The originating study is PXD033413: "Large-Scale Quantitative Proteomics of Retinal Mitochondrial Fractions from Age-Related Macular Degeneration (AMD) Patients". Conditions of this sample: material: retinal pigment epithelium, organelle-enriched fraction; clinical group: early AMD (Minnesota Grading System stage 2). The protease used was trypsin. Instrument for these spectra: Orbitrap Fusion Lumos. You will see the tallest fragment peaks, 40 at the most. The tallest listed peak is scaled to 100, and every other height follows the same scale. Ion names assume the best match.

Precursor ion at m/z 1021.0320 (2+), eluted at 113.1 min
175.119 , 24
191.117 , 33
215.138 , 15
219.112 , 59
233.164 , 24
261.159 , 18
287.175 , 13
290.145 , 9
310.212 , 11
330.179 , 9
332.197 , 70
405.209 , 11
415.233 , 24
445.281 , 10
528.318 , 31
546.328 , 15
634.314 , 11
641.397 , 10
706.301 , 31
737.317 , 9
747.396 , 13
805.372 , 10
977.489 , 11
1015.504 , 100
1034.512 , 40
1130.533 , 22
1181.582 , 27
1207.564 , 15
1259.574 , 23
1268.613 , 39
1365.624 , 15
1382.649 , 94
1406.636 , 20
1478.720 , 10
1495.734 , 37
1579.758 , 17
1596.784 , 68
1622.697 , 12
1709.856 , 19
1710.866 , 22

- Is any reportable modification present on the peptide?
  No modification to report.

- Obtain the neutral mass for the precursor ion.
  2040.049 Da, from (m/z − 1.00728) × 2.

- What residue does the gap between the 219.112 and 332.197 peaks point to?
  A residue mass of 113.084, that of leucine or isoleucine (L/I), matches the observed gap of 113.085.

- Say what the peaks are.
  175.119 (y(1)), 191.117 (a(2)), 215.138 (int(IT)), 219.112 (b(2)), 290.145 (y(2)), 332.197 (b(3)), 445.281 (b(4)), 528.318 (b(5)-H2O), 546.328 (b(5)), 634.314 (y(5)), 641.397 (b(6)-H2O), 747.396 (y(6)), 977.489 (y(8)), 1034.512 (y(9)), 1181.582 (y(10)), 1268.613 (y(11)), 1365.624 (y(12)-NH3), 1382.649 (y(12)), 1478.720 (y(13)-NH3), 1495.734 (y(13)), 1579.758 (y(14)-NH3), 1596.784 (y(14)), 1709.856 (y(15)), 1710.866 (y(15) M+1)

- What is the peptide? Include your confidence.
  AFIITINSFGTELSKEDR [90%] or AFIITLNSFGTELSKEDR [5%]
Probable second peptide in the scan: LFSASEFEDPLVGEDTER [z=2] - 261.159 (b(2)), 405.209 (y(3)), 706.301 (y(6)), 805.372 (y(7)), 1015.504 (y(9)), 1130.533 (y(10)), 1259.574 (y(11)), 1406.636 (y(12))